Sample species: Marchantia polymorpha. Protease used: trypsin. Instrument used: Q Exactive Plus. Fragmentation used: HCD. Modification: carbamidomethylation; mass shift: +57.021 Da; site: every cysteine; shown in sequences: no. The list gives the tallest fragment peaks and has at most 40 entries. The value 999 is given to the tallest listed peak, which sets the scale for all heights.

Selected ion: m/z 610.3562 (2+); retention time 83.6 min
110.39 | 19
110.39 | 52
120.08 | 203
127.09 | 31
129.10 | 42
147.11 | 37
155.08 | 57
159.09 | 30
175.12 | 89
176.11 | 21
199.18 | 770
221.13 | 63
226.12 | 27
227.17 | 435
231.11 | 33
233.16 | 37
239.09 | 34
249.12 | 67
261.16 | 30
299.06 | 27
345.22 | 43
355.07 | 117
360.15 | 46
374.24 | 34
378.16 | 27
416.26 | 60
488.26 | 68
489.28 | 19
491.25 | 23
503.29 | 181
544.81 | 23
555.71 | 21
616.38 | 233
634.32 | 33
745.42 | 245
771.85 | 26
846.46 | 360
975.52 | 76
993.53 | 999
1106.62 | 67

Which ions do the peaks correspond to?
y1 +R 175.12
y3 +GL 345.22
y4 +A 416.26
y5 +S 503.29
y6 +L 616.38
y7 +E 745.42
y8 +T 846.46
y9 +F 993.53
y10 +I 1106.62
b2 +II 227.17
b3 +F 374.24
y9-H2O 975.52
y9-H2O++ 488.26
y10-H2O++ 544.81
a2 199.18
internal FT-CO 221.13
internal FT-H2O 231.11
internal IF-CO 233.16
internal FT 249.12
internal IF 261.16
internal FTE-H2O 360.15
internal FTE 378.16
internal IFTE 491.25
immonium F 120.08

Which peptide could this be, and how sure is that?
IIFTELSAGLR, very high

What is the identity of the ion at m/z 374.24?
The peak at m/z 374.24 belongs to b3, i.e. the first 3 residues (IIF), charge 1+.

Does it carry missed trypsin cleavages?
There are none.